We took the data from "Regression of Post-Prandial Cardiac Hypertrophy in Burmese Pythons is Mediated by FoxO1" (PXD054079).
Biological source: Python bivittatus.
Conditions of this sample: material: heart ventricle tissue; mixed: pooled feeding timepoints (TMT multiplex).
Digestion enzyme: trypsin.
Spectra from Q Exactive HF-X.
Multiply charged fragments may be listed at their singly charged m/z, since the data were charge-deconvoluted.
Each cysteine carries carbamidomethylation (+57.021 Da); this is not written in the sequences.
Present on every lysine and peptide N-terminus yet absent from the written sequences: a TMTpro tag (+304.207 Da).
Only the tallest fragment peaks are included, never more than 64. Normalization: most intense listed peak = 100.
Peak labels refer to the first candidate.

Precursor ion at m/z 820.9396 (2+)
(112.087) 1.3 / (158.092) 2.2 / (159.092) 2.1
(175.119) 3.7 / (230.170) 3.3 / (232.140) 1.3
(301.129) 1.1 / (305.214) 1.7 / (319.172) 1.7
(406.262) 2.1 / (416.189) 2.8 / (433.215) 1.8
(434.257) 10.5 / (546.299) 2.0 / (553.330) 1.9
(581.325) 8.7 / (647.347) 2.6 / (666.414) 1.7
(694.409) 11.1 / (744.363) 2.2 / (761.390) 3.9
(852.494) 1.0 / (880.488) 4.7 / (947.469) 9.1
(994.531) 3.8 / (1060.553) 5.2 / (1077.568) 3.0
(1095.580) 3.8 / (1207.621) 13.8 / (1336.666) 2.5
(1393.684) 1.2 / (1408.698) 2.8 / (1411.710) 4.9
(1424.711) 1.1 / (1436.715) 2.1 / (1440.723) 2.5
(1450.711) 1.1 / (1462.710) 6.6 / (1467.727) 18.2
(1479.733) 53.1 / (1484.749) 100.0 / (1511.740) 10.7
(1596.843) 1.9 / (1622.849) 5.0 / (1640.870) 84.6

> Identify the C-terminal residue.
Arginine [R].

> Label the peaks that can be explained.
- y1, 175.12
- y2, 232.14
- y3, 319.17
- y4, 433.22
- y5, 546.30
- y6, 647.35
- y7, 761.39
- y8, 947.47
- y9, 1060.55
- y10, 1207.62
- b1, 434.26
- b2, 581.33
- b3, 694.41
- b4, 880.49
- b5, 994.53
- b6, 1095.58
- y1-NH3, 158.09
- y4-NH3, 416.19
- y7-NH3, 744.36
- b6-H2O, 1077.57
- a1, 406.26
- a2, 553.33
- a3, 666.41
- a4, 852.49
- precursor, 1640.87
- Imm-R-NH3, 112.09
- Imm-W, 159.09
- tag ion, 305.21

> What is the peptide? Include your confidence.
EFIWNTLNSGR
Estimated confidence: secure
Runners-up: none

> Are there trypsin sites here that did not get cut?
The peptide contains none.

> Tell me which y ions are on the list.
y1, y2, y3, y4, y5, y6, y7, y8, y9 and y10.

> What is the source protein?
Citrate synthase (CS, A0A9F2Q3X3), residues 333 to 343.